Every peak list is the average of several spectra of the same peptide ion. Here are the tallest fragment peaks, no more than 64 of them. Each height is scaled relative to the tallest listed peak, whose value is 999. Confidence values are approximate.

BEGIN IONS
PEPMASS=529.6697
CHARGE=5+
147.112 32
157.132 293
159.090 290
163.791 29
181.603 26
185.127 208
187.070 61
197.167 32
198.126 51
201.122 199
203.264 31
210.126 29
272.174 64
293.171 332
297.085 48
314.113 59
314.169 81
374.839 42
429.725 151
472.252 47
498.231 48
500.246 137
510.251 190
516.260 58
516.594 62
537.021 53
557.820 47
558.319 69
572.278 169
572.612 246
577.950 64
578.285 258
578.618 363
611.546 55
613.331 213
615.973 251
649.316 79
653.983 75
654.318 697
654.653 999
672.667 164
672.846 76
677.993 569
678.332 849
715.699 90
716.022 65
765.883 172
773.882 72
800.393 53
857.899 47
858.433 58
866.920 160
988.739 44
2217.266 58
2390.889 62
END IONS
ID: ALEWLADIW[Oxidation]WDDKKHYNPSLK
Assignment confidence: tentative, 60%
Alternative assignments: ALEWLADIWW[Oxidation]DDKKHYNPSLK (doubtful, 35%)
The site of the modification is ambiguous.
Interpreted peaks, taking the likeliest candidate: 147.112 (y1), 558.319 (y5), 858.433 (y7), 429.725 (y7++), 557.820 (y9++), 672.846 (y11++), 765.883 (y12++), 866.920 (y13++), 578.285 (y13+++), 615.973 (y14+++), 654.318 (y15+++), 677.993 (y16+++), 715.699 (y17+++), 185.127 (b2), 314.169 (b3), 500.246 (b4), 613.331 (b5), 157.132 (a2), 472.252 (a4), 187.070 (int. AD), 201.122 (int. SL), 159.090 (immonium W), 578.618 (y13+++ isotope), 654.653 (y15+++ isotope), 678.332 (y16+++ isotope), 716.022 (y17+++ isotope)

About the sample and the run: The fragmentation method was HCD.